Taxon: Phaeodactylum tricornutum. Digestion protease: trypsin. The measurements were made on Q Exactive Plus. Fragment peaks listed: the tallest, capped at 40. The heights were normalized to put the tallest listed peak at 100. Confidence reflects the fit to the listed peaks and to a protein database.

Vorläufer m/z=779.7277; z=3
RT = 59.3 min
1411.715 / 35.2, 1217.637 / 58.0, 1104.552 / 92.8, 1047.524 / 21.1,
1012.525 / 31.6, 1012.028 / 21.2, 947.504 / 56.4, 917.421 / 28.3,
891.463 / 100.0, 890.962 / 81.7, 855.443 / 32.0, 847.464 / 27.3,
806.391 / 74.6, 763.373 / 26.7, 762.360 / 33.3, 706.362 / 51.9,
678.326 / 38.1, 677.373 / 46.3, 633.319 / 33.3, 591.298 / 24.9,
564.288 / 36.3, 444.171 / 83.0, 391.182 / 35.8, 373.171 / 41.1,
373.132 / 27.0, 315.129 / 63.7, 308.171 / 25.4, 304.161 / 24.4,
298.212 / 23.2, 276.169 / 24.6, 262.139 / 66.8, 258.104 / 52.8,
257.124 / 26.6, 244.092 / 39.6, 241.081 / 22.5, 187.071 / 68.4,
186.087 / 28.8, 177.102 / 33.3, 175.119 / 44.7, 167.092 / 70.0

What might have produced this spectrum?
ADQEIANALH(+57.02)LGLQGASSIEDK
Match confidence: high, 90%

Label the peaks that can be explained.
y2 +DK 262.139, y3 +E 391.182, y5 +SI 591.298, y6 +S 678.326, y8 +GA 806.391, y10 +LQ 1047.524, y11 +G 1104.552, y12 +L 1217.637, y13 +H(+57.02) 1411.715, y13^2 706.362, y16^2 +NAL 855.443, y17^2 +A 890.962, y18^2 +I 947.504, y19^2 +E 1012.028, b2 +AD 187.071, b3 +Q 315.129, b4 +E 444.171, y3-18 373.171, y9-17 917.421, int. AN 186.087, int. DQ 244.092, int. ANA 257.124, int. LH(+57.02) 308.171, int. DQE 373.132, y17^2 M+1 891.463, y19^2 M+1 1012.525

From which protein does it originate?
Agmatinase (PTTT1_LOCUS35027, A0A8J9X984), residues 9 to 30.